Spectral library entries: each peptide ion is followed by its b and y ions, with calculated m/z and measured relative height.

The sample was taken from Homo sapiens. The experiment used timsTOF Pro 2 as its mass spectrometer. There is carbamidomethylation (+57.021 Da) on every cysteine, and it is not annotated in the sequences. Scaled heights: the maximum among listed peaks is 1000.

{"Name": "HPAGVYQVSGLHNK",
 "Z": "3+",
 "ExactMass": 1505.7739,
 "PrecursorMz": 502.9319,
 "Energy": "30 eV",
 "mz": [462.246, 313.158, 572.809, 328.180, 753.368, 511.299, 398.215, 363.178, 377.188, 625.309, 568.320, 655.352, 754.421],
 "y": [1000, 732, 650, 577, 431, 398, 358, 342, 260, 260, 203, 195, 195],
 "label": ["b5", "b6^2", "y10^2", "y6^2", "b7", "y4", "y3", "b4", "b7^2", "b6", "y5", "y6", "y7"]}

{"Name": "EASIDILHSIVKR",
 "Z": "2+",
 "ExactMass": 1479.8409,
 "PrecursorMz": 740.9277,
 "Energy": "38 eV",
 "mz": [739.457, 602.398, 516.230, 966.489, 852.541, 201.087, 1280.769, 965.625, 1080.652, 402.282, 1193.736, 879.457, 303.214, 515.366, 1079.573, 288.119, 1178.642, 629.314, 401.203],
 "y": [1000, 619, 578, 442, 422, 388, 361, 333, 313, 306, 279, 265, 259, 252, 238, 156, 150, 143, 82],
 "label": ["y6", "y5", "b5", "b9", "y7", "b2", "y11", "y8", "y9", "y3", "y10", "b8", "y2", "y4", "b10", "b3", "b11", "b6", "b4"]}

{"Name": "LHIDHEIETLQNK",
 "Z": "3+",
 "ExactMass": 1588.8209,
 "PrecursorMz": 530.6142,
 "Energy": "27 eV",
 "mz": [544.772, 261.156, 556.291, 670.346, 373.185, 732.389, 603.346, 845.473, 479.261, 722.365, 251.150, 308.664, 601.314, 494.248, 665.344, 429.727, 738.876, 974.515, 613.804, 502.298, 364.234, 616.320, 1088.537, 1226.601, 1339.685, 745.363, 1111.574, 389.214, 858.447],
 "y": [1000, 705, 626, 583, 568, 561, 554, 547, 532, 403, 388, 388, 388, 374, 338, 302, 302, 273, 230, 187, 180, 173, 166, 166, 151, 86, 79, 72, 72],
 "label": ["b9^2", "y2", "y9^2", "y11^2", "b6^2", "y6", "y5", "y7", "b4", "b12^2", "b2", "b5^2", "b10^2", "b8^2", "b11^2", "b7^2", "y12^2", "y8", "y10^2", "y4", "b3", "b5", "b9", "y10", "y11", "b6", "y9", "y3", "b7"]}

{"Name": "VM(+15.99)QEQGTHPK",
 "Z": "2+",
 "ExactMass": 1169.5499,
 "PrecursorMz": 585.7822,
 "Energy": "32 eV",
 "mz": [667.352, 796.395, 244.166, 247.111, 381.224, 539.294, 924.453, 1071.489, 927.399, 482.272, 504.212],
 "y": [1000, 786, 607, 607, 482, 411, 393, 375, 357, 232, 214],
 "label": ["y6", "y7", "y2", "b2", "y3", "y5", "y8", "y9", "b8", "y4", "b4"]}

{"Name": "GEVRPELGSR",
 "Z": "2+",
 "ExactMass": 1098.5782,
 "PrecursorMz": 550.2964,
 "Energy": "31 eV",
 "mz": [658.352, 781.420, 432.257, 187.071, 925.474, 442.241, 668.336, 838.442, 561.299],
 "y": [1000, 488, 371, 282, 247, 188, 147, 147, 59],
 "label": ["y6", "b7", "y4", "b2", "b9", "b4", "b6", "b8", "y5"]}

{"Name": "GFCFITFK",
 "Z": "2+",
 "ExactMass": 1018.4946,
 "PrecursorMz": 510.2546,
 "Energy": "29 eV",
 "mz": [294.181, 395.229, 655.381, 205.097, 815.412, 508.313, 625.280],
 "y": [1000, 521, 363, 258, 189, 163, 74],
 "label": ["y2", "y3", "y5", "b2", "y6", "y4", "b5"]}

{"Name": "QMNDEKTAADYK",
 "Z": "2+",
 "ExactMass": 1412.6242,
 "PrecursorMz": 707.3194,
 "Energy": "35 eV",
 "mz": [310.176, 425.203, 567.277, 796.420, 1040.490, 925.463, 496.240, 668.325, 489.176, 847.361, 1154.532, 746.314, 1104.463, 1267.526, 618.219, 374.149, 989.436, 1285.573],
 "y": [1000, 452, 325, 305, 269, 239, 218, 213, 208, 198, 162, 132, 117, 117, 102, 71, 66, 66],
 "label": ["y2", "y3", "y5", "y7", "y9", "y8", "y4", "y6", "b4", "b7", "y10", "b6", "b10", "b11", "b5", "b3", "b9", "y11"]}

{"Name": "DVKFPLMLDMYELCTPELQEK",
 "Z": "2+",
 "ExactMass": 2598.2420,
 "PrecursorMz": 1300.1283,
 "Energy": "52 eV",
 "mz": [490.266, 1190.595, 1353.658, 844.441, 743.393, 944.527],
 "y": [1000, 238, 229, 200, 133, 124],
 "label": ["b4", "b10", "b11", "y7", "y6", "b8"]}